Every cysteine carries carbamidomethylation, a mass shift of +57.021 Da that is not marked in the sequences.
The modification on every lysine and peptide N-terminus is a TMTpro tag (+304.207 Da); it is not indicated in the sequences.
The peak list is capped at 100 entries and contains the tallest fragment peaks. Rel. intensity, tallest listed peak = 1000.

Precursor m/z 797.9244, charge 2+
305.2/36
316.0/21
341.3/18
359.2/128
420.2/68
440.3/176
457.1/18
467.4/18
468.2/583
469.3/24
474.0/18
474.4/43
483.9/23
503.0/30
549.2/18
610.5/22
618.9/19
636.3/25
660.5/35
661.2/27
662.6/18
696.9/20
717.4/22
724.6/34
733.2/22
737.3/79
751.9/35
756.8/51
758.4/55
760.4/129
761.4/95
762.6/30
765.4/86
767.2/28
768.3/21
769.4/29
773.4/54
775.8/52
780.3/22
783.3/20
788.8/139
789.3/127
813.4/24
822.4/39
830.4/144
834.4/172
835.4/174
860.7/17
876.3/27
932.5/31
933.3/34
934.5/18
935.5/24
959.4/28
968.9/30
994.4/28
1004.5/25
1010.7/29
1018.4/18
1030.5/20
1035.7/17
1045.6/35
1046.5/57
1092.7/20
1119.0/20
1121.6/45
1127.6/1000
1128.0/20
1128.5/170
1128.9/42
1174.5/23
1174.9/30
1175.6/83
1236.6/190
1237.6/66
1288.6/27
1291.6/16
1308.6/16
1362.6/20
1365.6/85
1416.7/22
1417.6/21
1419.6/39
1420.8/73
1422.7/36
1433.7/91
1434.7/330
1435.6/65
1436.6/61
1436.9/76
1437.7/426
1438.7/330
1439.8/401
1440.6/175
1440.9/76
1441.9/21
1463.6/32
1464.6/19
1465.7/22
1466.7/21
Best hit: YPAEGLGEDAIR 0.99
Calculated monoisotopic mass: 1593.8323 Da | Precursor mass error: +1.2 ppm | Share of listed intensity explained: 39% | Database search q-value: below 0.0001 | From protein: Bifunctional glutamine synthetase adenylyltransferase/adenylyl-removing enzyme (glnE, A0A291Q631) | Residues: 854-865 | Measured neutral mass: 1593.834 Da
Annotation:
* 359.2 = y3
* 440.3 = a1
* 468.2 = b1
* 469.3 = b1 iso1
* 474.4 = y4
* 636.3 = b3
* 660.5 = y6
* 737.3 = a4
* 765.4 = b4
* 773.4 = y7
* 788.8 = precursor-H2O++
* 813.4 = y8-NH3
* 822.4 = b5
* 830.4 = y8
* 935.5 = b6
* 1030.5 = y10
* 1121.6 = b8
* 1127.6 = y11
* 1236.6 = b9
* 1237.6 = b9 iso1
* 1420.8 = b11

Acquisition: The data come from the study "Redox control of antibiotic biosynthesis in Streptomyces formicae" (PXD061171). The sample was sourced from Streptomyces formicae. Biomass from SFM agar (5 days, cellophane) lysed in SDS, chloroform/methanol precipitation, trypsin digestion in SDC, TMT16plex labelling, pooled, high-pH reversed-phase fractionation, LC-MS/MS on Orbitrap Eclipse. Sample conditions: material: whole-cell biomass; medium: SFM agar; time: 5 days growth. Proteins were proteolysed with trypsin. Run on Orbitrap Eclipse, fragmented with CID. Fragment tolerance: 0.5 m/z.